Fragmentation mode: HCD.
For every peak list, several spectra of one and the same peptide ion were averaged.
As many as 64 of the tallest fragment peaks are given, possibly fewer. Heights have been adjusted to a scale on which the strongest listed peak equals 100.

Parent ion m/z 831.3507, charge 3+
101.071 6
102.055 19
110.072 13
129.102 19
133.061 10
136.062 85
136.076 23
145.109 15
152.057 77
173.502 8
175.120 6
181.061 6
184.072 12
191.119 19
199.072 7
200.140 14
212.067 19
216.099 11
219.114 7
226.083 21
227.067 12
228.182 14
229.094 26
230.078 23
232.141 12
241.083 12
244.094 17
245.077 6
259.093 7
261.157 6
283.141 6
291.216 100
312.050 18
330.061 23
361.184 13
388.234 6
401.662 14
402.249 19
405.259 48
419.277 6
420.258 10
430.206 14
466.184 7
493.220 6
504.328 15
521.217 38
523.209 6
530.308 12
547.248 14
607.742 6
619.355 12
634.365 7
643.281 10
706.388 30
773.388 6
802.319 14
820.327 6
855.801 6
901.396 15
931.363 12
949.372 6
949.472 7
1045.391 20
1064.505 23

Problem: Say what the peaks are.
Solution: 291.216 is y1 +K[iTRAQ4plex], 405.259 is y2 +N, 504.328 is y3 +V, 619.355 is y4 +D, 706.388 is y5 +S, 949.472 is y7 +NE, 1064.505 is y8 +D, 361.184 is b2 +[iTRAQ4plex]-DT, 521.217 is b3 +C[Carbamidomethyl], 388.234 is y2-NH3, 802.319 is b6-H3PO4, 931.363 is b7-H3PO4, 232.141 is a1, 493.220 is a3, 102.055 is imm E, 145.109 is tag ion

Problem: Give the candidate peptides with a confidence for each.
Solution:
1. [iTRAQ4plex]-DTC[Carbamidomethyl]PS[Phospho]DENVSVDNESDVNK[iTRAQ4plex] (confidence 0.98)

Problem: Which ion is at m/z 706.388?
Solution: Identity of m/z 706.388: y5 - the last 5 residues (SDVNK), charge 1+.

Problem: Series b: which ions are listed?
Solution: b2 and b3.